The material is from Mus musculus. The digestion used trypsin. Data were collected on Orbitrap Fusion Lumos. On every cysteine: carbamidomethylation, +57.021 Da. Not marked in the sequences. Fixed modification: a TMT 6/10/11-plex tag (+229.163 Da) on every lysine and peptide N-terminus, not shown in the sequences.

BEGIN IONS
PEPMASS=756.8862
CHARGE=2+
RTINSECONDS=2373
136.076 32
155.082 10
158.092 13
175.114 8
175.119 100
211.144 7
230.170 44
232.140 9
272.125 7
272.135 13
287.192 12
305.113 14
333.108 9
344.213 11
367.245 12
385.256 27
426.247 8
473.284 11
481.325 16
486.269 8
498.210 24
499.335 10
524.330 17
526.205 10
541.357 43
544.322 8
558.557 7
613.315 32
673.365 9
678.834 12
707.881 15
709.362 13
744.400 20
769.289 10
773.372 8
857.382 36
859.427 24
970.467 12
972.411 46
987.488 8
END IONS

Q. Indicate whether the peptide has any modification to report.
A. No, none to report.

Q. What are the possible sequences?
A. GGPGDEDDPLRR (firm)

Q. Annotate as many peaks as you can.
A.
  155.082 internal-GP
  158.092 y1-NH3
  175.119 y1
  211.144 internal-PL
  230.170 cleaved tag
  287.192 b1
  344.213 b2
  367.245 internal-PLR
  524.330 y4-NH3
  541.357 y4
  613.315 b5
  857.382 b7
  972.411 b8

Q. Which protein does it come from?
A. Band 3 anion transport protein (Slc4a1, P04919), residues 382 to 393.